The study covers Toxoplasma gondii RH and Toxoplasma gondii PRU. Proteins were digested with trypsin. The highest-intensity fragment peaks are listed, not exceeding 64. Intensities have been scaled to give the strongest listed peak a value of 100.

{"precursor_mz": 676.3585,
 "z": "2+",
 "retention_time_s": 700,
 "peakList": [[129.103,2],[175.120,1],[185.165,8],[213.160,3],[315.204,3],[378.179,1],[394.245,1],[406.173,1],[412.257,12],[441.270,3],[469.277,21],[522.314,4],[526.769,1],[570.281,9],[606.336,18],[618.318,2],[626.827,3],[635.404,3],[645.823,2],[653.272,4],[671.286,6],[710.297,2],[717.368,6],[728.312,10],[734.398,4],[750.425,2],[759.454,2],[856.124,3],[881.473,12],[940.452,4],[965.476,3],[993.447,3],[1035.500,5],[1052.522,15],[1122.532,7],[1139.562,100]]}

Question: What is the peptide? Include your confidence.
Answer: VLSGNFQHGPPAK
Match probability: 99%

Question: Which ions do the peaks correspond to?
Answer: y11 at 1139.56, y5 at 469.28, y6 at 606.34, y10 at 1052.52, y4 at 412.26, y8 at 881.47, y11(2+) at 570.28, a2 at 185.17, y11-NH3 at 1122.53, y7-NH3 at 717.37, y10-NH3 at 1035.50, y7 at 734.40, b9 at 940.45, b2 at 213.16, y3 at 315.20, y12(2+) at 626.83, b6 at 618.32, y1-H2O at 129.10, y4-H2O at 394.25, y10(2+) at 526.77, int SGNF at 406.17

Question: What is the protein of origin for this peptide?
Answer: Uncharacterized protein (BN1205_031080, B9QN82, Toxoplasma gondii), residues 65 to 77.

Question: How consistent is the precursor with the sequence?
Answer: Using the theoretical m/z of 676.3595, one obtains an error of -1.5 ppm.

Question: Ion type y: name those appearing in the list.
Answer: y3, y4, y5, y6, y7, y8, y10, y11 and y12.

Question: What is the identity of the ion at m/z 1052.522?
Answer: The ion y10 gives the peak at m/z 1052.522; it corresponds to the last 10 residues (GNFQHGPPAK), charge 1+.